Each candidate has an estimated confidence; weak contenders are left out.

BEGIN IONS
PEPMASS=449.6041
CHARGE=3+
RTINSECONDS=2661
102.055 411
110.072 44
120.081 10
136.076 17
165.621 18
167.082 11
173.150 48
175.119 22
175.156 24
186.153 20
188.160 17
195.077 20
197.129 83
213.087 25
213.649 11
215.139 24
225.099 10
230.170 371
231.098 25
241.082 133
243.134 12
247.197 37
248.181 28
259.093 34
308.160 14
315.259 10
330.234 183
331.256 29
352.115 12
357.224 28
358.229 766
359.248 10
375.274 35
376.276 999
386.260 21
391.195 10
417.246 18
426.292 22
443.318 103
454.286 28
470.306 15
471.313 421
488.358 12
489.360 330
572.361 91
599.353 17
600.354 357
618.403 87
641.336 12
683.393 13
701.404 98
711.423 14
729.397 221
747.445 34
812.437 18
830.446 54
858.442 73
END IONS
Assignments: [(102.055, "immonium E"), (215.139, "LE-CO internal"), (230.170, "whole tag"), (231.098, "EE-CO internal"), (241.082, "EE-H2O internal"), (243.134, "LE internal"), (259.093, "EE internal"), (330.234, "a1"), (358.229, "b1"), (359.248, "y1-NH3"), (376.276, "y1"), (443.318, "a2"), (454.286, "b2-NH3"), (471.313, "b2"), (489.360, "y2"), (572.361, "a3"), (600.354, "b3"), (618.403, "y3"), (701.404, "a4"), (729.397, "b4"), (747.445, "y4"), (830.446, "a5"), (858.442, "b5")]
Potential peptides: {"(tmt)-QLEEEIK(tmt)": "50%", "(tmt)-QIEEEIK(tmt)": "50%"}

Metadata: The sample was taken from Mus musculus. Experimental condition: material: skeletal muscle. Protein cleavage by trypsin. Source instrument: Q Exactive HF.